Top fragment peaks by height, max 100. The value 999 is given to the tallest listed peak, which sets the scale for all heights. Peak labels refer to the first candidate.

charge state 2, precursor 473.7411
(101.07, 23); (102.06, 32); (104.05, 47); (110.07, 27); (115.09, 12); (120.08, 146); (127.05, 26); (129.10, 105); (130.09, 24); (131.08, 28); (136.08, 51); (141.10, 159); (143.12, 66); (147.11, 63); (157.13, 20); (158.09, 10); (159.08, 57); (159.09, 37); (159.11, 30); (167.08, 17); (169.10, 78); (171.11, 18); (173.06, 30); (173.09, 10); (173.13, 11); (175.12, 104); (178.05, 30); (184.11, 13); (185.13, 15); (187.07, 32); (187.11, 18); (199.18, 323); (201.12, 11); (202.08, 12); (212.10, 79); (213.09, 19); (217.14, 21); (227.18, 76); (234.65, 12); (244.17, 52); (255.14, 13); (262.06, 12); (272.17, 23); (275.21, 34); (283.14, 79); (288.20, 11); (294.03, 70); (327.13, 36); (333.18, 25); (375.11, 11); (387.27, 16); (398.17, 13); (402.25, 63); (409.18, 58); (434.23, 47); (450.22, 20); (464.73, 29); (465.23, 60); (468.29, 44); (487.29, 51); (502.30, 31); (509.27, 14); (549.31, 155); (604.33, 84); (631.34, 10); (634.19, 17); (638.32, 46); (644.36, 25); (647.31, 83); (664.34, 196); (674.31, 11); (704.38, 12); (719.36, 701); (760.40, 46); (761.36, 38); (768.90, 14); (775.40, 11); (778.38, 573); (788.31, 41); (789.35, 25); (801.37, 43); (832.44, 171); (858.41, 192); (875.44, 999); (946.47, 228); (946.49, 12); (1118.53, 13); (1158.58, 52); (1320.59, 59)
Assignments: 175.12 y1 +R | 288.20 y2 +L | 402.25 y3 +N | 549.31 y4 +F | 664.34 y5 +D | 778.38 y6 +N | 875.44 y7 +P | 169.10 b2 +AP | 283.14 b3 +N | 398.17 b4 +D | 158.09 y1-17 | 647.31 y5-17 | 761.36 y6-17 | 858.41 y7-17 | 141.10 a2 | 255.14 a3 | 464.73 precursor-18^2 | 465.23 precursor-17^2 | 946.47 precursor | 184.11 internal-PN-28 | 212.10 internal-PN | 327.13 internal-PND | 120.08 imm(F)
Proposed peptide: APNDFNLR 0.99
Molecular formula: C41H63N13O13 | Monoisotopic mass: 945.4668 Da | Precursor error: +0.9 ppm | Explained intensity: 51% | Backbone bonds with an ion: 7 of 7 | Species: Homo sapiens | Observed mass: 945.468 Da | Order taken from the database: none

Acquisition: This sample is of Homo sapiens origin. The sample: strain: HCT116; material: cells; treatment: DSP crosslinking; extract: immunoprecipitation, on-bead tryptic digest. The protease used was trypsin. Spectrometer: Q Exactive Plus. Where isotope peaks gave a fragment's charge, it was converted to its singly charged m/z.